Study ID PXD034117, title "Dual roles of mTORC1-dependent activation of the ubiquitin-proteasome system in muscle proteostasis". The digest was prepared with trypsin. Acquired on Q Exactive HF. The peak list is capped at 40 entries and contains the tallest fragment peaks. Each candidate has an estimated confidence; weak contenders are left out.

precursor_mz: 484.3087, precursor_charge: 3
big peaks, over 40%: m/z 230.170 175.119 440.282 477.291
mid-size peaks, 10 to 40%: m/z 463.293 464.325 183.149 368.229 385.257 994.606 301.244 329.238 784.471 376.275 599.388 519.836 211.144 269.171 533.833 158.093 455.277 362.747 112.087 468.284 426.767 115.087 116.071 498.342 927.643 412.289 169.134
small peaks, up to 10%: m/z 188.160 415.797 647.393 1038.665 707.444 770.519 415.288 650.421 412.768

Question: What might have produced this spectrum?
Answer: [TMT6plex]-ARPLGQTLPLR
How sure: firm, 99%
Other contenders: n/a

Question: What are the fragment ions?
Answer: 230.170 tag ion, 175.119 y1, 440.282 b2-NH3, 477.291 b7 2+, 183.149 internal-PL-CO, 368.229 y3-NH3, 385.257 y3, 994.606 y9, 784.471 y7, 599.388 y5, 211.144 internal-PL, 269.171 b3-NH3 2+, 533.833 b8 2+, 158.093 y1-NH3, 112.087 imm(R-NH3), 468.284 b7-H2O 2+, 426.767 b6 2+, 498.342 y4, 707.444 b5-NH3, 650.421 b4-NH3

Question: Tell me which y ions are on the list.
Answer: y1, y3, y4, y5, y7 and y9.

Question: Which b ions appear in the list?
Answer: b6, b7 and b8.

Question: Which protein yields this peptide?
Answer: Echinoderm microtubule-associated protein-like 1 (Eml1, Q05BC3), residues 84 to 94.